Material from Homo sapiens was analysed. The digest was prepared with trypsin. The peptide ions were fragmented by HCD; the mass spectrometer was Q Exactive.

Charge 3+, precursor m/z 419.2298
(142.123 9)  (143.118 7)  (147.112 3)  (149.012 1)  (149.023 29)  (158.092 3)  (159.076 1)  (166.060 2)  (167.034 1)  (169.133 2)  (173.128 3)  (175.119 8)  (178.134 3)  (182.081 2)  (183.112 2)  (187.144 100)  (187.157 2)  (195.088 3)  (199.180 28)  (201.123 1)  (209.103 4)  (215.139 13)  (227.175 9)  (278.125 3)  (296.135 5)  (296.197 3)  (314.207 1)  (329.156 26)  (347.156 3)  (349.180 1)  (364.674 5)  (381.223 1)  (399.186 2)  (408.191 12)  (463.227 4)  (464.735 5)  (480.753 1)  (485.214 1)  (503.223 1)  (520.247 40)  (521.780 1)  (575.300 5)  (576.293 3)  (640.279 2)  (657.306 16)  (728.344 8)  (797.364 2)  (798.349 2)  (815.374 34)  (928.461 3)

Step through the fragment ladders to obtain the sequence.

The precursor has m/z 419.2298 and charge 3+, which gives a neutral mass of 1254.668 Da.

Starting from water plus a proton (19.018), the y series reads from the C-terminus:
y1 175.119: +156.101 = R
y3 349.180: +174.061 = a gap consistent with S + S
y4 463.227: +114.047 = N
y5 520.247: +57.020 = G
y6 657.306: +137.059 = H
y7 728.344: +71.038 = A
y8 815.374: +87.030 = S
y9 928.461: +113.087 = L/I
What remains between the final y ion and the whole peptide (MH+)? 327.21 = residues not identified by this step

Combined: [327.21 Da]LSAHGN[174.061 Da]R. These steps give only the mass of each gap. Leu and Ile weigh the same, so both are written L.

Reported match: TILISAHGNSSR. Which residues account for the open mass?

327.21: TIL, 327.216 by calculation
174.061: SS, 174.064 by calculation
Calculated mass 1254.668 Da; observed 1254.668 Da.

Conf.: 99%
Ion assignments: 175.119 [y1]; 349.180 [y3]; 463.227 [y4]; 520.247 [y5]; 657.306 [y6]; 329.156 [y6++]; 728.344 [y7]; 364.674 [y7++]; 815.374 [y8]; 408.191 [y8++]; 928.461 [y9]; 464.735 [y9++]; 215.139 [b2]; 158.092 [y1-NH3]; 503.223 [y5-NH3]; 640.279 [y6-NH3]; 797.364 [y8-H2O]; 798.349 [y8-NH3]; 399.186 [y8-H2O++]; 187.144 [a2]; 159.076 [SA internal]; 173.128 [IS-CO internal]; 183.112 [IS-H2O internal]; 195.088 [HG internal]; 199.180 [IL-CO internal]; 201.123 [IS internal]; 209.103 [AH internal]; 227.175 [IL internal]; 278.125 [SAH-H2O internal]; 296.135 [SAH internal]; 296.197 [LIS-H2O internal]; 314.207 [LIS internal]